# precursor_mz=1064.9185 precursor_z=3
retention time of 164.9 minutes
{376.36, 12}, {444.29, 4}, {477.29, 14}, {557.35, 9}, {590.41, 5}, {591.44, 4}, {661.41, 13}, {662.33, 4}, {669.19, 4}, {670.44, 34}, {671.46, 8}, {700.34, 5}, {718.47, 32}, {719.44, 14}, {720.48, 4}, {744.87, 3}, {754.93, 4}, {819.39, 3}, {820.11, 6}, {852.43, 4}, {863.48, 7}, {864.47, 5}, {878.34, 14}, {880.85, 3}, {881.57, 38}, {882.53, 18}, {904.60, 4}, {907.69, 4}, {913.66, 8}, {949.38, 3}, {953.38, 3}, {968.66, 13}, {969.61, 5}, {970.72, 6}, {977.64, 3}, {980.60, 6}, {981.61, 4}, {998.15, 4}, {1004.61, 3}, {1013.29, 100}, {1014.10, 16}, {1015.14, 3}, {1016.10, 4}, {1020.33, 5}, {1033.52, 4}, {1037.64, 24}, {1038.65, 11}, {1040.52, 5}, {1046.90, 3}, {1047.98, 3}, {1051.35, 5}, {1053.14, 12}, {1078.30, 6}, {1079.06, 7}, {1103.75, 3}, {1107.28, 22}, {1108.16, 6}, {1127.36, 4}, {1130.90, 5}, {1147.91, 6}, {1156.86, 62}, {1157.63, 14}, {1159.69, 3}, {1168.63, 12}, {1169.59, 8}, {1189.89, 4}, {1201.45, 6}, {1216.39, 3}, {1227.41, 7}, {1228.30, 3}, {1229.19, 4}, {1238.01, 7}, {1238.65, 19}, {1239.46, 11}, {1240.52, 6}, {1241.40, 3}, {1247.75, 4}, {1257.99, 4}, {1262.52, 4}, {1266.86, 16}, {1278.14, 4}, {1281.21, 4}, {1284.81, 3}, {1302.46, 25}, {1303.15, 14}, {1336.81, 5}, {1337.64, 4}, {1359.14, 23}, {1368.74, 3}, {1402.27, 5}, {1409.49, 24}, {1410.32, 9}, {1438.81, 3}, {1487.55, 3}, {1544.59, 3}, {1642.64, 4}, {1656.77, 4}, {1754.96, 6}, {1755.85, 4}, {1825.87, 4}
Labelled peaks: y1 = 376.36 | b2 = 444.29 | y2 = 477.29 | b3 = 557.35 | y3 = 590.41 | y4 = 661.41 | y4+i = 662.33 | b4 = 670.44 | b4+i = 671.46 | y5 = 718.47 | y5+i = 719.44 | y6-H2O = 863.48 | y15^2 or b15^2 = 878.34 | y6 = 881.57 | y6+i = 882.53 | b16^2 = 913.66 | b7 or b17-H2O^2 = 968.66 | b17^2 = 977.64 | y7 = 980.60 | y7+i = 981.61 | b18^2 = 1013.29 | y8 = 1037.64 | y8+i = 1038.65 | b20^2 = 1107.28 | b21^2 = 1156.86 | y9 = 1168.63 | y9+i = 1169.59 | b23^2 = 1266.86 | b24^2 = 1302.46 | b11 = 1336.81 | b11+i = 1337.64 | b25^2 = 1359.14 | b26^2 = 1409.49 | y12 = 1438.81 | b15 = 1754.96
Hits:
1. [TMT6plex]-TILLPSNPGDVTSMVAQAMGVYGALTK[TMT6plex], near certain
Chemical formula: C136[13C]8H240N32[15N]2O42S2
Calculated mass: 3191.7340 Da
Precursor error: -0.1 ppm
Intensity explained: 64%
Cleavages seen: 16 of 26
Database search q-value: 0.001
Stretches of unproven order: T1-I2, P5-V11, T12-V15

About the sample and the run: The biological source of the sample is Homo sapiens. Conditions of this sample: fraction: 18. Peptides were produced with trypsin as the protease. The fragmentation method was CID, and the measurements were made on Orbitrap Fusion Lumos. Fragments were measured at unit resolution, so match them within 0.5 m/z.